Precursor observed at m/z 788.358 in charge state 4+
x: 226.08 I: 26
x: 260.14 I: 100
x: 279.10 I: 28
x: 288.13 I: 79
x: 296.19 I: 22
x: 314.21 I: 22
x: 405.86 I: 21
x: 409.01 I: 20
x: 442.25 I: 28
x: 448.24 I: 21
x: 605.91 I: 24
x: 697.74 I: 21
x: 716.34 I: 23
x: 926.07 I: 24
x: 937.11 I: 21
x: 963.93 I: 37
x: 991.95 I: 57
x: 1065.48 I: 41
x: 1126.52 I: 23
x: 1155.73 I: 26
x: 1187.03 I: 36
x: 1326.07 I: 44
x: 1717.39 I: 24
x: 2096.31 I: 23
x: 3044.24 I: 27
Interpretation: LVTWYDNEFGYSNRVC[Carbamidomethyl]DLMAHMATKE - very likely
PTMs: carbamidomethylation on C16
Formula: C138H204N36O43S3
Calculated mass: 3149.4045 Da
Bond coverage: 6 of 25
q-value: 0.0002
Source protein: Glyceraldehyde-3-phosphate dehydrogenase (GAPDH, A0A671WJL7)
Residues: 354-379
Species: Sparus aurata
Order not fixed by the main ion series: L1-T3, Y5-E8, G10-A20, H21-M22, A23-E26
What each peak is:
991.95  y17^2
1326.07  y22^2
1065.48  y18^2
716.34  y6
296.19  b3-H2O
314.21  b3
448.24  y4

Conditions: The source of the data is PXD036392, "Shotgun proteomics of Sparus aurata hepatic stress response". The biological source of the sample is Sparus aurata. Sample details: material: liver; trial: net handling; time: 45 days. The protease here was trypsin. Data were collected on Q Exactive.